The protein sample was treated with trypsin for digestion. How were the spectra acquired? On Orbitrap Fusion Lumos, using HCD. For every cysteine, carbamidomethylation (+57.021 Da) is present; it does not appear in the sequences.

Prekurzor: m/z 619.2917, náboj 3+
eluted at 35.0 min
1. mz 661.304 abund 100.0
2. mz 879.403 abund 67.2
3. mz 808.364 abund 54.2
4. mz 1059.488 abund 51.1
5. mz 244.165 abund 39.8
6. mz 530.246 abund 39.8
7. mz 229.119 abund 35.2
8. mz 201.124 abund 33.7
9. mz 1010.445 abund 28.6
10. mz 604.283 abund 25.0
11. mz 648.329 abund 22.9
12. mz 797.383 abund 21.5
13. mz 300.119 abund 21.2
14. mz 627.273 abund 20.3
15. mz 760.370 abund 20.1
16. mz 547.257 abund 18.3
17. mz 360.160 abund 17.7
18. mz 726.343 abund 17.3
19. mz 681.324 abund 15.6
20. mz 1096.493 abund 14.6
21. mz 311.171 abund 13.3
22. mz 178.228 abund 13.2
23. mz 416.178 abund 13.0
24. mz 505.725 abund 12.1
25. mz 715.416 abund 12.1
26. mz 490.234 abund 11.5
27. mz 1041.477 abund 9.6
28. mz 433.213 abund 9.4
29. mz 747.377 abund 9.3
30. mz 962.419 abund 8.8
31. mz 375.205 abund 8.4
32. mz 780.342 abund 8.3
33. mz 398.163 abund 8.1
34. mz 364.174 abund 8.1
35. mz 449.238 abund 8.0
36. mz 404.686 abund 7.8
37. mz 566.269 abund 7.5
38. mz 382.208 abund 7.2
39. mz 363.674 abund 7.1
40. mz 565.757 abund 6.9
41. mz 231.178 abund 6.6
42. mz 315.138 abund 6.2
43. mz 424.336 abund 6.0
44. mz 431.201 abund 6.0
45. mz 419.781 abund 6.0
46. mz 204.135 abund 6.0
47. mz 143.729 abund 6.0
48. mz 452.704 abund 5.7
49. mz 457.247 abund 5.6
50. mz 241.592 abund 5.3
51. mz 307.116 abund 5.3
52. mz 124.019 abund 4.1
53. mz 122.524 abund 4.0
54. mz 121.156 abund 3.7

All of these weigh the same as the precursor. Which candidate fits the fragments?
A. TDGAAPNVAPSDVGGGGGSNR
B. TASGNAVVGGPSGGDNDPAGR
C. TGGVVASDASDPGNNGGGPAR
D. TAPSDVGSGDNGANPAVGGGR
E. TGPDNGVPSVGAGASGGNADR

A

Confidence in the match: 0.99
Ions assigned: y8 at 661.304, y12 at 1059.488, y12++ at 530.246, y7 at 604.283, b9 at 797.383, internal PSD at 300.119, b7 at 627.273, y9 at 760.370, y6 at 547.257, b8 at 726.343, b12 at 1096.493, internal PNV at 311.171, b5 at 416.178, y5 at 490.234, y12-H2O at 1041.477, y4 at 433.213, y11 at 962.419, b9-NH3 at 780.342, b5-H2O at 398.163, internal APNV at 382.208, y13++ at 565.757